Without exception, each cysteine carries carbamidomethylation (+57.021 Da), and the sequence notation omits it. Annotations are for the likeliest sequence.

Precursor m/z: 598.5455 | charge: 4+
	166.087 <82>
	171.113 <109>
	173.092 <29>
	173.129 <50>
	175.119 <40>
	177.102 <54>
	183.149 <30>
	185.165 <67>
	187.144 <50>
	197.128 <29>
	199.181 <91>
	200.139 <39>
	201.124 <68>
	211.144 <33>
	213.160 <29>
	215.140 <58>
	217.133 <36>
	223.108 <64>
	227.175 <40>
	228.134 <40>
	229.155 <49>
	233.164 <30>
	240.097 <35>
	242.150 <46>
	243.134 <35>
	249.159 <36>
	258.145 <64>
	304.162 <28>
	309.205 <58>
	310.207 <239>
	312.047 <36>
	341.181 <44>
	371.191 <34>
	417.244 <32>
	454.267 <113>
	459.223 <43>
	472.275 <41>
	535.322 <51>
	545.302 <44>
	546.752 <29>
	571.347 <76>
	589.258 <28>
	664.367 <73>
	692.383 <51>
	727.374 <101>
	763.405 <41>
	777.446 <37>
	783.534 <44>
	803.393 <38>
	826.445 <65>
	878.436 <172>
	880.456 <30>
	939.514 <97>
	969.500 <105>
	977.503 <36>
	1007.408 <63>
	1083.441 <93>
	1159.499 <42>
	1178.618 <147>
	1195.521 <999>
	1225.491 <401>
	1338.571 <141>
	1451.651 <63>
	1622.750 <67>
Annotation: 535.322: y4; 664.367: y5; 777.446: y6; 1622.750: y13; 171.113: b2; 1225.491: b12; 1338.571: b13; 1451.651: b14; 258.145: y2-NH3
Match: AVVGEEALTSDDLLYLEFLQK + a calcium ion in place of two protons (+37.947 Da) (site open) (0.40)
Measured neutral mass: 2390.153 Da

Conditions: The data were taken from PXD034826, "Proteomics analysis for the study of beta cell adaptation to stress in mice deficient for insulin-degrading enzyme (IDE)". Derived from Mus musculus. For digestion, trypsin was used. Data acquired on timsTOF. Fragment peaks have been charge-reduced to 1+ wherever their charge could be determined.